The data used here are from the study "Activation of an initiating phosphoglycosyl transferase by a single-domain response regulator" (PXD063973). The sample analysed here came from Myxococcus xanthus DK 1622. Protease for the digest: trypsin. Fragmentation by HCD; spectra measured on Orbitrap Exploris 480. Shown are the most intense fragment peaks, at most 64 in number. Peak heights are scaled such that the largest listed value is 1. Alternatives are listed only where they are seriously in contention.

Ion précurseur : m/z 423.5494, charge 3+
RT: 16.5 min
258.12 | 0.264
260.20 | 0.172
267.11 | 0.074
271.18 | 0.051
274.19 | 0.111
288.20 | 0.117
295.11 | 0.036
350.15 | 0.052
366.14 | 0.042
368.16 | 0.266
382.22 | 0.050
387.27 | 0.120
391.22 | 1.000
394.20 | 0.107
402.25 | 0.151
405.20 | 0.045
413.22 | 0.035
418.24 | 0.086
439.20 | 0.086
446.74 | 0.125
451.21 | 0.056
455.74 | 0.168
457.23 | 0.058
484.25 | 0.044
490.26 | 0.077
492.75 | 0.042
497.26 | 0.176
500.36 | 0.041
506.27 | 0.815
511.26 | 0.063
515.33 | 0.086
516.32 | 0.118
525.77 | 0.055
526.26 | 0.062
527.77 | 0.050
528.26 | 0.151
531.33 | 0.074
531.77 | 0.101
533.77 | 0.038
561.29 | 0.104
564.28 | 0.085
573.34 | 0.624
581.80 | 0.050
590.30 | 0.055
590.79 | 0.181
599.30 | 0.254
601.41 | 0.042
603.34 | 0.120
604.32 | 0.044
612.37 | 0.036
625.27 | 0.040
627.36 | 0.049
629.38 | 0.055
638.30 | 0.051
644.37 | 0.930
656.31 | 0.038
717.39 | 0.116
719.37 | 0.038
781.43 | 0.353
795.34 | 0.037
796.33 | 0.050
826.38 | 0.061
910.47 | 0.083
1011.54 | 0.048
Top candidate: AWTEHAGEVLR (prob. 99%)
PTMs: none; Formula: C56H85N17O17; Calculated mass: 1267.6309 Da; Intensity explained: 67%; Bonds covered: 8 of 10; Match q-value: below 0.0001; Protein match: Methyltransferase type 12 domain-containing protein (MXAN_4620, Q1D3I5); Residues: 310-320; Species: Myxococcus xanthus; Observed mass: 1267.626 Da
Assigned peaks:
258.12 | 0.264 <b2>
260.20 | 0.172 <none>
267.11 | 0.074 <internal-EH>
271.18 | 0.051 <y2-NH3>
274.19 | 0.111 <none>
288.20 | 0.117 <y2>
295.11 | 0.036 <none>
350.15 | 0.052 <internal-TEH-H2O>
366.14 | 0.042 <none>
368.16 | 0.266 <internal-TEH>
382.22 | 0.050 <y7-H2O++>
387.27 | 0.120 <y3>
391.22 | 1.000 <y7++>
394.20 | 0.107 <none>
402.25 | 0.151 <none>
405.20 | 0.045 <none>
413.22 | 0.035 <none>
418.24 | 0.086 <none>
439.20 | 0.086 <internal-TEHA>
446.74 | 0.125 <y8-H2O++>
451.21 | 0.056 <none>
455.74 | 0.168 <y8++>
457.23 | 0.058 <none>
484.25 | 0.044 <none>
490.26 | 0.077 <none>
492.75 | 0.042 <none>
497.26 | 0.176 <y9-H2O++>
500.36 | 0.041 <none>
506.27 | 0.815 <y9++>
511.26 | 0.063 <none>
515.33 | 0.086 <none>
516.32 | 0.118 <none>
525.77 | 0.055 <none>
526.26 | 0.062 <none>
527.77 | 0.050 <none>
528.26 | 0.151 <none>
531.33 | 0.074 <none>
531.77 | 0.101 <none>
533.77 | 0.038 <none>
561.29 | 0.104 <none>
564.28 | 0.085 <none>
573.34 | 0.624 <y5>
581.80 | 0.050 <none>
590.30 | 0.055 <y10-H2O++>
590.79 | 0.181 <y10-NH3++>
599.30 | 0.254 <y10++>
601.41 | 0.042 <none>
603.34 | 0.120 <none>
604.32 | 0.044 <none>
612.37 | 0.036 <none>
625.27 | 0.040 <b5>
627.36 | 0.049 <none>
629.38 | 0.055 <none>
638.30 | 0.051 <none>
644.37 | 0.930 <y6>
656.31 | 0.038 <none>
717.39 | 0.116 <none>
719.37 | 0.038 <none>
781.43 | 0.353 <y7>
795.34 | 0.037 <none>
796.33 | 0.050 <none>
826.38 | 0.061 <none>
910.47 | 0.083 <y8>
1011.54 | 0.048 <none>